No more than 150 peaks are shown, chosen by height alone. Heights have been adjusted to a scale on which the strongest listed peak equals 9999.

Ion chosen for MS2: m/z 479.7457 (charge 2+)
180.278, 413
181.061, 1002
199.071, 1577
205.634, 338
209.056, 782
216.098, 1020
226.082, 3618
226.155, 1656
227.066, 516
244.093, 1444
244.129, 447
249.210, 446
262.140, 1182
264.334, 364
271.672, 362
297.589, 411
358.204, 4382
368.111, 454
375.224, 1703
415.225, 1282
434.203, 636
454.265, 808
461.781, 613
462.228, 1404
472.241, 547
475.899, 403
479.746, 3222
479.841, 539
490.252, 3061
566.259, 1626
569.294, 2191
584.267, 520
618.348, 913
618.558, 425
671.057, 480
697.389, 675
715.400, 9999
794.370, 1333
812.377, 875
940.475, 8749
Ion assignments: 216.098 (a2), 226.082 (b2-H2O), 226.155 (internal-PK), 227.066 (b2-NH3), 244.093 (b2), 244.129 (y2-H2O), 262.140 (y2), 358.204 (y6^2), 375.224 (y3), 415.225 (y7^2), 454.265 (internal-PKDL), 472.241 (y4-H2O), 479.746 (precursor^2), 490.252 (y4), 566.259 (b5-H2O), 569.294 (internal-PKDLD), 584.267 (b5), 618.348 (y5), 697.389 (y6-H2O), 715.400 (y6), 794.370 (b7-H2O), 812.377 (b7)
Shortlist:
1. ENPKDLDK: 99%
Formula: C40H67N11O16
Monoisotopic mass: 957.4767 Da
Share of listed intensity explained: 69%
Backbone bonds with an ion: 7 of 7
Protein: Acetyl-CoA carboxylase (ACC1, Q00955)
Location: 957-964
Measured neutral mass: 957.477 Da
Termini: one end was not made by the enzyme

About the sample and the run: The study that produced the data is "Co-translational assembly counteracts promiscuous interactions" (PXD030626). Material from Saccharomyces cerevisiae was analysed. Conditions of this sample: material: affinity pull-down eluate. Cleavage enzyme: trypsin. Instrument for these spectra: Orbitrap Fusion Lumos. Multiply charged fragments may be listed at their singly charged m/z, since the data were charge-deconvoluted.